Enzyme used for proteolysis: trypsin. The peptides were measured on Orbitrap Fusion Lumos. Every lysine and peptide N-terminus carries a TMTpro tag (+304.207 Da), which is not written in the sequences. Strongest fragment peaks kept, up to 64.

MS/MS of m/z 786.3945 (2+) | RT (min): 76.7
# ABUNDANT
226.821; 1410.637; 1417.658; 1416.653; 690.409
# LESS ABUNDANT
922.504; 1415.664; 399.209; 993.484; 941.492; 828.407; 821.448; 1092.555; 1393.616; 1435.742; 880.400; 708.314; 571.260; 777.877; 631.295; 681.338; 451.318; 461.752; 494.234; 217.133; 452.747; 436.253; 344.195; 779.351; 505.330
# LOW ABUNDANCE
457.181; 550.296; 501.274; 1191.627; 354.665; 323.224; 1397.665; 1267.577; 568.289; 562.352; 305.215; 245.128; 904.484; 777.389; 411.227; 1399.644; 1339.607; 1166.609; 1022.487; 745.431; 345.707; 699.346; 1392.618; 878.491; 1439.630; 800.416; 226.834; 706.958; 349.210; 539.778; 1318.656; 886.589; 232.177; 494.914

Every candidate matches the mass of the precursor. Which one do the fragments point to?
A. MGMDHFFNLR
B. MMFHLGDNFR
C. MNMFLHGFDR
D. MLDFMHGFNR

C, MNMFLHGFDR. The number of matched b and y ions is 3 for A, 3 for B, 11 for C and 3 for D.

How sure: secure, 99%
Fragment ions: {"305.215": "whole tag", "436.253": "b1", "494.234": "y4", "539.778": "b6(2+)", "550.296": "b2", "568.289": "b7(2+)", "631.295": "y5", "681.338": "b3", "777.389": "precursor-18(2+)", "777.877": "precursor-17(2+)", "800.416": "a4", "828.407": "b4", "941.492": "b5", "1022.487": "y8", "1397.665": "b9"}